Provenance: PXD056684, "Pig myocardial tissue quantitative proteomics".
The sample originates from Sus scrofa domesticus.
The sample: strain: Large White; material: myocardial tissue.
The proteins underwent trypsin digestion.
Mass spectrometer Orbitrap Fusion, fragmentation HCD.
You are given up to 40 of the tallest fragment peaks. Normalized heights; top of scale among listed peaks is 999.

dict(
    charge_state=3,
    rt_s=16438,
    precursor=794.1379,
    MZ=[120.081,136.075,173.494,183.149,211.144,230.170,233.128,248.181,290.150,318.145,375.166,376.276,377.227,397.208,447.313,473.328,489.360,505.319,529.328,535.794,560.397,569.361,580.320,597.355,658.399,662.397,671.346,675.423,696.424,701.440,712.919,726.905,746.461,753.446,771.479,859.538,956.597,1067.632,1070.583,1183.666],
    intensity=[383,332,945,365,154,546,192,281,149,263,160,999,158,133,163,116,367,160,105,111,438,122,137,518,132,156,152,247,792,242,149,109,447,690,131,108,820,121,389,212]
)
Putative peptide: [TMT6plex]-GPNVVGPYGLLQPIADALK[TMT6plex] (confidence 99%)
Modifications: a TMT 6/10/11-plex tag on the N-terminus and a TMT 6/10/11-plex tag on K19 | Calculated mass: 2379.3932 Da | Precursor mass error: -0.5 ppm | Share of listed intensity explained: 69% | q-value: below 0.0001 | Observed mass: 2379.392 Da | Residues the ladder does not order: G1-V4, P7-G9, L11-Q12
Ion assignments:
376.276,y(1)
489.360,y(2)
560.397,y(3)
675.423,y(4)
746.461,y(5)
859.538,y(6)
956.597,y(7)
597.355,b(4)
696.424,b(5)
753.446,b(6)
1070.583,b(9)
1183.666,b(10)
658.399,y(4)-NH3
1067.632,y(8)-NH3
569.361,a(4)
183.149,int PI-CO
211.144,int PI
318.145,int GPY
375.166,int GPYG
397.208,int PIAD
136.075,Y immonium
230.170,whole tag